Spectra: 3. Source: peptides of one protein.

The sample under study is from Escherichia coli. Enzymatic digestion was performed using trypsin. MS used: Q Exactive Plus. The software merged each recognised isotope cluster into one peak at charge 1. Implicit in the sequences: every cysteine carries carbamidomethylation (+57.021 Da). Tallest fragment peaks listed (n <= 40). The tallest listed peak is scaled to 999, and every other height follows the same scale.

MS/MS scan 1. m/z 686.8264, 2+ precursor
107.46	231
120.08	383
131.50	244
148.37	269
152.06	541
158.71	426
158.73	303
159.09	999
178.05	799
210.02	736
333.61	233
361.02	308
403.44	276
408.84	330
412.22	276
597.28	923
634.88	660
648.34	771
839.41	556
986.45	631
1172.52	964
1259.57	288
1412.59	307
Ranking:
* ISWM(ox)EIYTGEK, 0.99
Explained peaks: 159.09 = immonium W, 597.28 = y5, 839.41 = y7, 986.45 = y8, 1172.52 = y9, 1259.57 = y10

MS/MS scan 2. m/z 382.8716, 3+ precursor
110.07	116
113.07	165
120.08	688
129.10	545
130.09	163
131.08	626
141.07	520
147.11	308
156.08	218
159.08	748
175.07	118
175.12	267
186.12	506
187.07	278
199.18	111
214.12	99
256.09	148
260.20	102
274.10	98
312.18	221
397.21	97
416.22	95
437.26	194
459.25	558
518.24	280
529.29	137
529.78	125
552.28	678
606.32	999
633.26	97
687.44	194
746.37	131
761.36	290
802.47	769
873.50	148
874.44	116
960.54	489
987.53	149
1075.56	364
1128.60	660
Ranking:
* ADSADAEKVIK, 0.99
Explained peaks: 129.10 = y1-H2O, 130.09 = y1-NH3, 147.11 = y1, 159.08 = a2, 187.07 = b2, 256.09 = b3-H2O, 260.20 = y2, 274.10 = b3, 437.26 = y8²⁺, 687.44 = y6, 802.47 = y7, 873.50 = y8, 960.54 = y9, 1075.56 = y10

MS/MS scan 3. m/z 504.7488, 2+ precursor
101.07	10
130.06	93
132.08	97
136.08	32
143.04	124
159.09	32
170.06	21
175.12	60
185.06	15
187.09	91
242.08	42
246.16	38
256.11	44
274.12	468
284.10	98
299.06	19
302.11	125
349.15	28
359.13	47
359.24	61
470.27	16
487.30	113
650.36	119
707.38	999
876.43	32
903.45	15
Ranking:
* DWGYQLAR, 0.99
Explained peaks: 101.07 = immonium Q, 136.08 = immonium Y, 159.09 = immonium W, 175.12 = y1, 246.16 = y2, 274.12 = a2, 284.10 = b2-H2O, 302.11 = b2, 349.15 = GYQ internal, 359.13 = b3, 359.24 = y3, 470.27 = y4-NH3, 487.30 = y4, 650.36 = y5, 707.38 = y6, 876.43 = y7-NH3

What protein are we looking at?
Isocitrate dehydrogenase [NADP] (icd, P08200).

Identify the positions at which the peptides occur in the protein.
ISWMEIYTGEK (63-73), ADSADAEKVIK (167-177), DWGYQLAR (243-250).

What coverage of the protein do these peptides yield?
30 of 416 residues (7%).